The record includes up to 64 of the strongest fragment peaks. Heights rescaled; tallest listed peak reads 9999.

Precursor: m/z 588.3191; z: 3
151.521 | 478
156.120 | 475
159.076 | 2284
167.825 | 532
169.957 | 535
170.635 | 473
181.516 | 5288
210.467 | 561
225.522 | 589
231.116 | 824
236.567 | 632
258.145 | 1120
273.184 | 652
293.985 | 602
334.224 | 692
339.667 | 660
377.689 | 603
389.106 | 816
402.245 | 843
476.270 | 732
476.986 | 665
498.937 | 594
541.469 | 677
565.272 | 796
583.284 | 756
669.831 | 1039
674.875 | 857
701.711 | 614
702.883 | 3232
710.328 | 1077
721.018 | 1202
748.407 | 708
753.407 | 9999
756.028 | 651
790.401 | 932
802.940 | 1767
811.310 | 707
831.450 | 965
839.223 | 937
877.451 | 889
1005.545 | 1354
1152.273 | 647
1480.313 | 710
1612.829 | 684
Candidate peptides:
1. TGVTGQTLKEAQFINR (0.99)
PTMs: none
Formula: C76H127N23O25
Matched intensity: 45%
Precursor neutral mass: 1761.935 Da
Annotated peaks: 159.076 is b2 | 258.145 is b3 | 402.245 is y3 | 702.883 is y12++ | 748.407 is y6 | 753.407 is y13++ | 802.940 is y14++ | 831.450 is y15++ | 877.451 is y7 | 1005.545 is y8

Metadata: Origin (species): Chlamydomonas reinhardtii. Recorded for this sample: strain: CC-4422 (dhc1b-3, mt+); genotype: dhc1b-3 temperature-sensitive dynein-2 heavy chain mutant; material: cilia; treatment: 34 °C for 10 hours, in situ DSSO cross-linking; medium: Tris-acetate-phosphate (TAP); extract: DSSO cross-linked peptides, size exclusion chromatography fraction; fraction: SEC C4. Proteolysis was carried out with trypsin. Measurements were performed with Orbitrap Eclipse as the instrument.